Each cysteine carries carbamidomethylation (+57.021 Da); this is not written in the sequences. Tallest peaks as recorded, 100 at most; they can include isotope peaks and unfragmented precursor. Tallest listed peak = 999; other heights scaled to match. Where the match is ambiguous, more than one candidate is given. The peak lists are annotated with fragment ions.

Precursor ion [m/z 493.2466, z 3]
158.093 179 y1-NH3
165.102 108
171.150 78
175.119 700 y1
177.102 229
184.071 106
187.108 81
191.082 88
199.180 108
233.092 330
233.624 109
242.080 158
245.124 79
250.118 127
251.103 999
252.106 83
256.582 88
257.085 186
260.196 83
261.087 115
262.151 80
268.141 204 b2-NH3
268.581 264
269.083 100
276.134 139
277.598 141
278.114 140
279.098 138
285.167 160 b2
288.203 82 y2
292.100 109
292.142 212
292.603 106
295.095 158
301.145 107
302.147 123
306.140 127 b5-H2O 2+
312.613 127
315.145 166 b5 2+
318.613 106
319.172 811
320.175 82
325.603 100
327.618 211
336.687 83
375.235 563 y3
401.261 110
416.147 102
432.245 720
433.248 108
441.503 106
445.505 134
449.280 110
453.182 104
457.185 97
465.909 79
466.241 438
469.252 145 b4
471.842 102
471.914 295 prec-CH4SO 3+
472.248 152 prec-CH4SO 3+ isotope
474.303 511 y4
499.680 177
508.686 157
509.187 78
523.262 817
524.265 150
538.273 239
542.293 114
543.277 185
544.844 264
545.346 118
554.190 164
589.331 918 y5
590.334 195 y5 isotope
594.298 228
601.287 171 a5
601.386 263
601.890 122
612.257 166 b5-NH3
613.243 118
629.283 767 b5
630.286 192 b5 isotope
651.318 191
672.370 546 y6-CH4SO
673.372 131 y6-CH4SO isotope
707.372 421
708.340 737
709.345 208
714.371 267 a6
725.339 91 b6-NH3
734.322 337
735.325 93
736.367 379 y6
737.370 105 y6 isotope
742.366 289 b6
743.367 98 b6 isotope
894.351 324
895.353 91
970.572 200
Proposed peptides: {"QRPSCIM(+15.99)DVSLR": "99%"}
Mods: oxidation on M7
Chemical formula: C59H104N20O20S2
Monoisotopic mass: 1476.7177 Da
Precursor error: +0.2 ppm
Matched intensity: 34%
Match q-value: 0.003
Protein's organism: Homo sapiens
Termini: one end was not made by the enzyme

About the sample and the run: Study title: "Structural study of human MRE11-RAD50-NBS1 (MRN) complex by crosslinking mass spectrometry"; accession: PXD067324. This one is from Homo sapiens. Experimental condition: material: purified recombinant MRN complex with ATM and DNA; strain: Expi293F (expression host); treatment: BS3 crosslinking with 80 bp dsDNA, ATP and ATM; extract: in-gel trypsin digest. Protease used: trypsin. Recorded on Orbitrap Exploris 480. Charge deconvolution was applied to those fragments whose charge was readable.